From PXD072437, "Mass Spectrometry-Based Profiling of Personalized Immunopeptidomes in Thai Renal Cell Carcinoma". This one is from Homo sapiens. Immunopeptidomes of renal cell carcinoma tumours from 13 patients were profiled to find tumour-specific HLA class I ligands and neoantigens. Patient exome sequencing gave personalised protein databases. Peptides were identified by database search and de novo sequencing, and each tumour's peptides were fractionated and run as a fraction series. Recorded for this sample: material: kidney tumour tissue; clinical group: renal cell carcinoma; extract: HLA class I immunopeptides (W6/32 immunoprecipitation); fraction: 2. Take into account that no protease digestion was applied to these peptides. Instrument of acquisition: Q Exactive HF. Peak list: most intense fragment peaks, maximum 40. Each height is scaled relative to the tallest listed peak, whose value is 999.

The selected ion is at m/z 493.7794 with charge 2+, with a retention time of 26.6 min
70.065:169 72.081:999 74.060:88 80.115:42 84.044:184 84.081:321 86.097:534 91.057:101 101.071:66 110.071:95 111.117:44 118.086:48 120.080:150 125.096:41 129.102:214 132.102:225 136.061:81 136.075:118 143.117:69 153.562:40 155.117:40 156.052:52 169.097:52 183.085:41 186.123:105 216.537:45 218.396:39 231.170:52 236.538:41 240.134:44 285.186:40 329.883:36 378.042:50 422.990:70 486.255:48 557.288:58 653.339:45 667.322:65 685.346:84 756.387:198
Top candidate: KLDEAQAVL
Est. probability: 90%
Next best: TSVTPAQAVL, probability 10%
Different peptides fit this precursor.
PTMs: none | Calculated monoisotopic mass: 985.5444 Da | Precursor error: -0.2 ppm | Intensity explained: 57% | Protein match: Protein KIBRA (WWC1, Q8IX03) | Protein positions: 210-218 | Taxon: Homo sapiens | Neutral mass: 985.544 Da
Identified fragments (top candidate): 132.102 -> y1; 231.170 -> y2; 486.255 -> b4; 557.288 -> b5; 685.346 -> b6; 756.387 -> b7; 72.081 -> imm(V); 84.044 -> imm(E-H2O); 84.081 -> imm(K-NH3); 86.097 -> imm(L/I); 101.071 -> imm(Q)